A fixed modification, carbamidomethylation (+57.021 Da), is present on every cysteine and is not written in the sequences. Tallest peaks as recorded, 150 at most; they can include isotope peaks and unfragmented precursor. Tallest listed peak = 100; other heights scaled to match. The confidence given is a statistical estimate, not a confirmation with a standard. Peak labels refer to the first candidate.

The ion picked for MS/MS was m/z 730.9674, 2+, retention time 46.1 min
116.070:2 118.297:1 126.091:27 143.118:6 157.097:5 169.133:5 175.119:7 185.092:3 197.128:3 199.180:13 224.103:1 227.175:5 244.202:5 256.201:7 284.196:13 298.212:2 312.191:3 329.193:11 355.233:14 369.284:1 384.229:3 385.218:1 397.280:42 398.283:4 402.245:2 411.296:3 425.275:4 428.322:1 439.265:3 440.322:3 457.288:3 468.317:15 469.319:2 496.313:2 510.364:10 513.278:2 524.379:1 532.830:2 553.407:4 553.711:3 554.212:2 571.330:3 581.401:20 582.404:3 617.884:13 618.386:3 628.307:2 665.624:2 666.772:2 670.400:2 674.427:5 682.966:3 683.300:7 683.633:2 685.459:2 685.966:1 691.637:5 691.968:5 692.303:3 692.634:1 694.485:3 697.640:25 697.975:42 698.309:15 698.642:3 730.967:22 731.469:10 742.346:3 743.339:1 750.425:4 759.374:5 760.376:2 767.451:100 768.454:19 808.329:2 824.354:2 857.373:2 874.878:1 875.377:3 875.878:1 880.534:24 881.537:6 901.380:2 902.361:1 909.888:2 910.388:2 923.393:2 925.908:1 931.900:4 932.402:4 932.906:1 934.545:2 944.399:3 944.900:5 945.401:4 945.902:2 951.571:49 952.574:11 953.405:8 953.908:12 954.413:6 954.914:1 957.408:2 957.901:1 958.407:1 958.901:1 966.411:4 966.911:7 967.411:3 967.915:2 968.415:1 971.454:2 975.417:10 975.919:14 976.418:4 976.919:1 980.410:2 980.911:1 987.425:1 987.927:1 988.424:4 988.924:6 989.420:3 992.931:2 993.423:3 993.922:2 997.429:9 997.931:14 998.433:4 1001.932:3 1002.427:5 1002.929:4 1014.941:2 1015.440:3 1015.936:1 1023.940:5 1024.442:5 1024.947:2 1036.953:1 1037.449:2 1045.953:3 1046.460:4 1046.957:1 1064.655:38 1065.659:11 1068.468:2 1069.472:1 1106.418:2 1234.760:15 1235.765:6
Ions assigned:
ion	m/z
y1 +R	175.119
y3 +PG	329.193
y4 +K	457.288
y5 +N	571.330
y6 +V	670.400
y7 +P	767.451
y7++	384.229
y8 +I	880.534
y9 +A	951.571
y10 +L	1064.655
y10++	532.830
y11 +K[+42.0106]	1234.760
y11++	617.884
y12++ +I	674.427
b2 +II	227.175
b3 +K[+42.0106]	397.280
b4 +L	510.364
b5 +A	581.401
b6 +I	694.485
y7-NH3	750.425
y9-NH3	934.545
a2	199.180
a3	369.284
a5	553.407
precursor++	730.967
PV-CO internal	169.133
PV internal	197.128
IK[+42.0106]-CO internal	256.201
IK[+42.0106] internal	284.196
LAI internal	298.212
K[+42.0106]LA internal	355.233
PVNK internal	439.265
IK[+42.0106]LA internal	468.317
imm K(ac)-NH3	126.091
imm K(ac)	143.118
b3 13C	398.283
IK[+42.0106]LA internal 13C	469.319
b5 13C	582.404
y11++ 13C	618.386
precursor++ 13C	731.469
y7 13C	768.454
y8 13C	881.537
y9 13C	952.574
y10 13C	1065.659
y11 13C	1235.765
Leading candidate: IIK[+42.0106]LAIPVNKPGR (high)
Mods: acetylation on K3; Molecular formula: C68H121N19O16; Precursor mass error: -2.5 ppm; Intensity explained: 59%; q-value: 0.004; Observed mass: 1459.920 Da

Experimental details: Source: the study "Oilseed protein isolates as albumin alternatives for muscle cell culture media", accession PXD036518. The sample: organism: Glycine max; material: soybean protein isolate; extract: alkaline extraction, acid precipitation, soluble at pH 7.2, ultrafiltration 3 kDa. The proteins underwent trypsin digestion. Data were collected with HCD fragmentation on Orbitrap Exploris 480.